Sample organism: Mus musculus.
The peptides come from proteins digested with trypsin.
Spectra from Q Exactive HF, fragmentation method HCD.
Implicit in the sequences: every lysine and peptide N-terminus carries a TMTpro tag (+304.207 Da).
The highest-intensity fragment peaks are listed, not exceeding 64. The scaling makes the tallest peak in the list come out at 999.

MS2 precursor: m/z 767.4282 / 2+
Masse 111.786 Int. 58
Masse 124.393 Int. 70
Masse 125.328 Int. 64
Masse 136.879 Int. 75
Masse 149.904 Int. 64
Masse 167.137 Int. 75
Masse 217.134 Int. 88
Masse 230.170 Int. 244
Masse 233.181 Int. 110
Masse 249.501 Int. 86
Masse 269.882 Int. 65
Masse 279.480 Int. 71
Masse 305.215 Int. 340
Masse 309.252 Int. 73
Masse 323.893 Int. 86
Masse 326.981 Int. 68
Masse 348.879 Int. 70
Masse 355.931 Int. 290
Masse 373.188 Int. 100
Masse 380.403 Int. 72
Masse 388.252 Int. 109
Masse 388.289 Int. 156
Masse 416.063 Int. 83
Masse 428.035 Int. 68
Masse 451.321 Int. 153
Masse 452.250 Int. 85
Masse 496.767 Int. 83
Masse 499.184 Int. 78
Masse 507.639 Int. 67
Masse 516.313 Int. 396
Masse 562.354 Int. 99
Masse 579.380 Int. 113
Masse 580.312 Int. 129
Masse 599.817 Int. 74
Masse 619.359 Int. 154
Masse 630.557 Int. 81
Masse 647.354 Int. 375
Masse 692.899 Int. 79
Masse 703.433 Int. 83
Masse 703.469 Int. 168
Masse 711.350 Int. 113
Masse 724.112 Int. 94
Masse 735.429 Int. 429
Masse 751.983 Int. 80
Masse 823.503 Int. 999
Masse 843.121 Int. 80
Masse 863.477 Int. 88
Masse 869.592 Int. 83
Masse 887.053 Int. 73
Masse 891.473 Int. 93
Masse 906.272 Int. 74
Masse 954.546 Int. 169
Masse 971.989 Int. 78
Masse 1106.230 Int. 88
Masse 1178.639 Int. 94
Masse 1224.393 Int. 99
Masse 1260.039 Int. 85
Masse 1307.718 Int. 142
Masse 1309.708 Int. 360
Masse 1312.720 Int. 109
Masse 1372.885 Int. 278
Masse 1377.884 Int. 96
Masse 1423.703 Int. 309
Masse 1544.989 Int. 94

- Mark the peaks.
  451.321 is y1 | 579.380 is y2 | 823.503 is y4 | 954.546 is y5 | 452.250 is b1 | 580.312 is b2 | 711.350 is b3 | 562.354 is y2-NH3 | 516.313 is b2-CH4SO | 647.354 is b3-CH4SO | 891.473 is b5-CH4SO | 735.429 is parent-CH4SO++ | 373.188 is PFQ internal | 305.215 is whole tag

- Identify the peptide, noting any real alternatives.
  M[Oxidation]QMPFQK, probability 0.98

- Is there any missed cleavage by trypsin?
  No.

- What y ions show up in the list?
  y1, y2, y4 and y5.